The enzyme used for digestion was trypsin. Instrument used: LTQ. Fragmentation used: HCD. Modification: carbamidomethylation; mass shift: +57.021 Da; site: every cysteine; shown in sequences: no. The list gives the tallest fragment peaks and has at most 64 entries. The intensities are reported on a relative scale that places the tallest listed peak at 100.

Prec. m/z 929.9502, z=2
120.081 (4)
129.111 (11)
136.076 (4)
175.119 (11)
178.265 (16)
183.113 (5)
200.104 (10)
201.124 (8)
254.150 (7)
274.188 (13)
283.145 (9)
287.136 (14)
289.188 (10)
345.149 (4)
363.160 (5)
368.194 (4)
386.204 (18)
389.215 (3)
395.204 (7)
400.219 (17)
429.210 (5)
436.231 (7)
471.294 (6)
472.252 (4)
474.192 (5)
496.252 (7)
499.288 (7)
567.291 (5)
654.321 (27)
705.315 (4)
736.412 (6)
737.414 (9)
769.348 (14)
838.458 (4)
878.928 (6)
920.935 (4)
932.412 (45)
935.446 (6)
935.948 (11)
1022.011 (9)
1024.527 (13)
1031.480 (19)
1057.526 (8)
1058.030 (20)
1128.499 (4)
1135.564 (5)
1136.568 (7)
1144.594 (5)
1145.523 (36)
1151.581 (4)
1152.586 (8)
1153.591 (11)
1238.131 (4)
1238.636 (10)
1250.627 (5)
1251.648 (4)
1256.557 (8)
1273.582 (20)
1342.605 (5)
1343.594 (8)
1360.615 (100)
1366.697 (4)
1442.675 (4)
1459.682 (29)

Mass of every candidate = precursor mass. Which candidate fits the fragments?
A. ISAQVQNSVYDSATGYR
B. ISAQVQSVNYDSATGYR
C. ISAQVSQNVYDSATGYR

Selected: C, ISAQVSQNVYDSATGYR. The b and y ions that match come to 13 for A, 13 for B and 15 for C.

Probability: 99%
Fragment matches: 175.119 y1; 395.204 y3; 496.252 y4; 567.291 y5; 654.321 y6; 769.348 y7; 932.412 y8; 1031.480 y9; 1145.523 y10; 1273.582 y11; 1360.615 y12; 1459.682 y13; 201.124 b2; 400.219 b4; 499.288 b5; 1128.499 y10-NH3; 1256.557 y11-NH3; 1342.605 y12-H2O; 1343.594 y12-NH3; 183.113 b2-H2O; 254.150 b3-H2O; 471.294 a5; 200.104 int AQ; 287.136 int SAQ; 386.204 int SAQV; 429.210 int VSQN; 136.076 imm. Y